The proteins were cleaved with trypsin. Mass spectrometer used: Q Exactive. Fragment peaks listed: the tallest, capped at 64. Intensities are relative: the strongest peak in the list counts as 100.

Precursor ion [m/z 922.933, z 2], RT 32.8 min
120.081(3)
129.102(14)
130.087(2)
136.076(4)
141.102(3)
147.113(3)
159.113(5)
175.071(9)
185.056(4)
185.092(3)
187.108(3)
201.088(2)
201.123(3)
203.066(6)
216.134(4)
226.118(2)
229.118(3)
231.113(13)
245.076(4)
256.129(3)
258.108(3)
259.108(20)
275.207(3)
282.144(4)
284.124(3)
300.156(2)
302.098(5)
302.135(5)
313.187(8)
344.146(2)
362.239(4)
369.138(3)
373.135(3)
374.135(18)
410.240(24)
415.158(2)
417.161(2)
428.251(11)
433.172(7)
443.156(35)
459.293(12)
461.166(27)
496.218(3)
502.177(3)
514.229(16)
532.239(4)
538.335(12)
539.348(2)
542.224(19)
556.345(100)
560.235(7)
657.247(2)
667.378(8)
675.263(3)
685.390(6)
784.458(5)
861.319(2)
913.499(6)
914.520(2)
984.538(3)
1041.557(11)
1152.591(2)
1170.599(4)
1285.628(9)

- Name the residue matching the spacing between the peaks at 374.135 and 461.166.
  Delta = 87.031; match: serine (S) (residue mass 87.032).

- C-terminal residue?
  K = lysine.

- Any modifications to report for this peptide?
  Yes. On the peptide: cyclisation to pyroglutamate on the N-terminus.

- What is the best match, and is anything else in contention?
  [Gln->pyro-Glu]-QFDSVDEGAEVEPPSKK [99%]

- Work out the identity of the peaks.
  120.081 [immonium F] | 129.102 [y1-H2O] | 130.087 [y1-NH3] | 147.113 [y1] | 159.113 [int(SV-CO)] | 175.071 [int(DS-CO)] | 185.056 [int(DS-H2O)] | 185.092 [int(PS)] | 187.108 [int(SV)] | 201.088 [int(AE)] | 201.123 [int(EV-CO)] | 203.066 [int(DS)] | 216.134 [int(SK)] | 229.118 [int(EV)] | 231.113 [a2] | 245.076 [int(DE)] | 258.108 [int(EGA)] | 259.108 [b2] | 275.207 [y2] | 282.144 [int(PPS)] | 284.124 [int(DSV-H2O)] | 300.156 [int(AEV)] | 302.098 [int(DEG)] | 302.135 [int(DSV)] | 313.187 [int(PSK)] | 344.146 [int(VDE)] | 362.239 [y3] | 373.135 [int(DEGA)] | 374.135 [b3] | 410.240 [int(PPSK)] | 417.161 [int(DSVD)] | 433.172 [a4] | 443.156 [b4-H2O] | 459.293 [y4] | 461.166 [b4] | 532.239 [a5] | 538.335 [y5-H2O] | 542.224 [b5-H2O] | 556.345 [y5] | 560.235 [b5] | 657.247 [b6-H2O] | 667.378 [y6-H2O] | 675.263 [b6] | 685.390 [y6] | 784.458 [y7] | 861.319 [b8] | 913.499 [y8] | 984.538 [y9] | 1041.557 [y10] | 1152.591 [y11-H2O] | 1170.599 [y11] | 1285.628 [y12]

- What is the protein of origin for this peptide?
  DnaJ-domain-containing protein (AA0117_g1533, A0A177E0B8, Alternaria alternata), residues 165 to 181.

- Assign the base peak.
  The ion y5 gives the peak at m/z 556.345; it corresponds to the last 5 residues (PPSKK), charge 1+.